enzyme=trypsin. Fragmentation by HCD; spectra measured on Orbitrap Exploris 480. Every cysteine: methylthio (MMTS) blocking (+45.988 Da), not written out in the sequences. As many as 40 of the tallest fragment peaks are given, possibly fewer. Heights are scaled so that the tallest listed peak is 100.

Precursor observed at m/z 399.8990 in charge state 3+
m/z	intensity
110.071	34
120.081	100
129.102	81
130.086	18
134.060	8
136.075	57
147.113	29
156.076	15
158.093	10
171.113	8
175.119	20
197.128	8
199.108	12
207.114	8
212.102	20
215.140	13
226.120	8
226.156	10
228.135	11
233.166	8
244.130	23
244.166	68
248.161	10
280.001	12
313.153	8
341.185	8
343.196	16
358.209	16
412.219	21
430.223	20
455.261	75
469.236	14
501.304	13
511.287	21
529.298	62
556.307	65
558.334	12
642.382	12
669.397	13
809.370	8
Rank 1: KDVSVITPNPK (confidence 99%)
Elemental formula: C53H92N14O17
Monoisotopic mass: 1196.6765 Da
Error: -1.1 ppm
Share of listed intensity explained: 68%
Backbone bonds with an ion: 9 of 10
Assigned peaks: y1 147.113; y2 244.166; y3 358.209; y4 455.261; y4 2+ 228.135; y5 556.307; y6 669.397; b2 244.130; b3 343.196; b4 430.223; b5 529.298; b6 642.382; y1-H2O 129.102; y1-NH3 130.086; y2-H2O 226.156; y3-NH3 341.185; b2-H2O 226.120; b4-H2O 412.219; b5-H2O 511.287; a5 501.304; internal TP-CO 171.113; internal IT-H2O 197.128; internal TP 199.108; internal PN 212.102; internal IT 215.140; internal TPN 313.153